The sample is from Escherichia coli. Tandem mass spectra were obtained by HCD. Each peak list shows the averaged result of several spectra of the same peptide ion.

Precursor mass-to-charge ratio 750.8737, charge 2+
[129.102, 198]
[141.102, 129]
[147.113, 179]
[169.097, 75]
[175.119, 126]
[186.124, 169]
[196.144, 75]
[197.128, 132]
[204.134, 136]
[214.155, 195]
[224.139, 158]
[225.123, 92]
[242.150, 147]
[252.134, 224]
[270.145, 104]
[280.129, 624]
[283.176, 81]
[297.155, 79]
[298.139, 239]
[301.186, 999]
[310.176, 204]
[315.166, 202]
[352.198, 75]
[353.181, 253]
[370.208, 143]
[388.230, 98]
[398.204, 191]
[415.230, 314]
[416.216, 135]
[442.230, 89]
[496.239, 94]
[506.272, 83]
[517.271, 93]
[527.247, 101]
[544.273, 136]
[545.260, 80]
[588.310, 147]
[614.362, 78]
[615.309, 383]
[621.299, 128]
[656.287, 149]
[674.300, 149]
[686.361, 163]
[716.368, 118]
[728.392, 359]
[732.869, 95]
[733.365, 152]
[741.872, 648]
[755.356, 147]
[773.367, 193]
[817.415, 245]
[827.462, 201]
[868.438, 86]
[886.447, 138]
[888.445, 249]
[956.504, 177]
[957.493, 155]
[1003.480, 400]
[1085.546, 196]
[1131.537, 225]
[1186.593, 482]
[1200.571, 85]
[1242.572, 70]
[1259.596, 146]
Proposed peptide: QLQQN(deam)ATQAEVNR
Estimated confidence: 99%
Competing matches: n/a
Modified residues: deamidation on N5
Formula: C60H101N21O24
Share of listed intensity explained: 31%
Protein match: Uncharacterized protein YpfJ (ypfJ, P64429)
Species: Escherichia coli
Stretches of unproven order: Q1-L2, V11-N12
Peak labels: {"y(1)": 175.119, "a(2)": 214.155, "b(2)-H2O": 224.139, "b(2)-NH3": 225.123, "b(2)": 242.150, "b(3)-H2O": 352.198, "b(3)-NH3": 353.181, "b(3)": 370.208, "y(3)": 388.230, "y(4)": 517.271, "y(5)": 588.310, "y(11)-H2O 2+": 621.299, "y(6)": 716.368, "prec-H2O 2+": 741.872, "y(7)": 817.415, "y(8)": 888.445, "y(9)": 1003.480, "y(10)": 1131.537, "y(11)-NH3": 1242.572, "y(11)": 1259.596}